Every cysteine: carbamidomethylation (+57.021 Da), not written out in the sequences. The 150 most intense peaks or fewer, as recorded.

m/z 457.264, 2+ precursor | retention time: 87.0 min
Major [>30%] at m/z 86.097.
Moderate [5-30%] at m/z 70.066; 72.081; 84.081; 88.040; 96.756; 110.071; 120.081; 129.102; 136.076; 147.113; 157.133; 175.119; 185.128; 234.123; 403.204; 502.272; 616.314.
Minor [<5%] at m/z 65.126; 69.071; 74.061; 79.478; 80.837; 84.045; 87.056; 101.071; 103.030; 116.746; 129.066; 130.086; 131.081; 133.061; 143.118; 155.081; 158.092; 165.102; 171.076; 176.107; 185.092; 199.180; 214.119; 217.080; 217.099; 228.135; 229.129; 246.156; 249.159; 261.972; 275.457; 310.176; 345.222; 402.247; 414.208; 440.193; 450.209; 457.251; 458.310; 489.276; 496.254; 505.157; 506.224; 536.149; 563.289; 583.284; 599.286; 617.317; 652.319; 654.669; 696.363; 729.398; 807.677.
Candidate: ALINVNNR
Conf.: confident, 99%
Mods: none; Chemical formula: C38H68N14O12; Share of listed intensity explained: 51%; Cleavages seen: 5 of 7; Measured neutral mass: 912.513 Da
Peak assignments:
- imm V, 72.081
- imm L/I, 86.097
- imm N, 87.056
- a2, 157.133
- y1-17, 158.092
- y1, 175.119
- b2, 185.128
- int. NV, 214.119
- int. IN, 228.135
- y3, 403.204
- y4, 502.272
- y5-17, 599.286
- y5, 616.314
- y5 13C, 617.317
- y6, 729.398

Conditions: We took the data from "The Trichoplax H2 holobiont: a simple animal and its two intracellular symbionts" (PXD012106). The sample originates from Trichoplax sp. H2. Recorded for this sample: material: whole animals. For digestion, trypsin was used. Recorded with HCD fragmentation (instrument: Q Exactive).